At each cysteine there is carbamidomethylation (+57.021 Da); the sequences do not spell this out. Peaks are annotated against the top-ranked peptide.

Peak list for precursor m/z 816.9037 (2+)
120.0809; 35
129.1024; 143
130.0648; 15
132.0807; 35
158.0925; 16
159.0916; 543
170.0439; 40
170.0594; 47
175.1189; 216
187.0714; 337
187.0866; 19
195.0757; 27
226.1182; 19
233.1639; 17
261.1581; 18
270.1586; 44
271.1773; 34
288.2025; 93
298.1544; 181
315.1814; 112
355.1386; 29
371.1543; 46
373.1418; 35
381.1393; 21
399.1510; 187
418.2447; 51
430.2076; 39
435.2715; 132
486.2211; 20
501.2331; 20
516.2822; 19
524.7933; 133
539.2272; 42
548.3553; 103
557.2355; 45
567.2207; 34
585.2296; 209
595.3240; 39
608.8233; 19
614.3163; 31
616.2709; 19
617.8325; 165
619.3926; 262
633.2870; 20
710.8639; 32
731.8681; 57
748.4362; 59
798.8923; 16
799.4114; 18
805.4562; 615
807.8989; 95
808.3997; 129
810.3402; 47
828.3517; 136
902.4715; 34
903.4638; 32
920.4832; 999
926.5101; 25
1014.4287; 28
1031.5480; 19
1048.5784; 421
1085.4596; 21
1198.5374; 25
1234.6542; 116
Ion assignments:
120.0809 → imm F
158.0925 → y1-NH3+
159.0916 → imm W
175.1189 → y1+
187.0714 → int. GE
195.0757 → b2-H2O+
233.1639 → int. LF-CO
261.1581 → int. LF
271.1773 → y2-NH3+
288.2025 → y2+
315.1814 → int. WK
371.1543 → a4+
381.1393 → b4-H2O+
399.1510 → b4+
418.2447 → y3-NH3+
430.2076 → int. WKD
435.2715 → y3+
516.2822 → y9-NH3++
524.7933 → y9++
548.3553 → y4+
557.2355 → a5+
567.2207 → b5-H2O+
585.2296 → b5+
608.8233 → y10-H2O++
617.8325 → y10++
619.3926 → y5+
710.8639 → y12++
748.4362 → y6+
805.4562 → y7+
807.8989 → prec-H2O++
808.3997 → prec-H2O++ M+1
810.3402 → b7-H2O+
828.3517 → b7+
902.4715 → y8-H2O+
903.4638 → y8-NH3+
920.4832 → y8+
1031.5480 → y9-NH3+
1048.5784 → y9+
1085.4596 → b10+
1198.5374 → b11+
1234.6542 → y10+
Best match: [-17.0265]-QTGEWKDGEALFLR
Match confidence: 99%
Modified residues: cyclisation to pyroglutamate on the N-terminus; Theoretical neutral mass: 1631.7944 Da; Precursor error: -0.9 ppm; Explained intensity: 86%; Cleavages seen: 11 of 13; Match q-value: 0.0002; Source protein: Single-stranded DNA-binding protein (ssb, P9WGD5); Location: 43-56; Taxon: Mycobacterium tuberculosis; Precursor neutral mass: 1631.793 Da; Residues the ladder does not order: Q1-T2, G3-E4

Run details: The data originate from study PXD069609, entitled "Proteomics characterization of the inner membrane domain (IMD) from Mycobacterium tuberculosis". The sample was sourced from Mycobacterium tuberculosis TBR27. Sample conditions: material: inner membrane domain fraction; medium: Middlebrook 7H9 with OADC. For digestion, trypsin was used. Analysis was carried out on Q Exactive.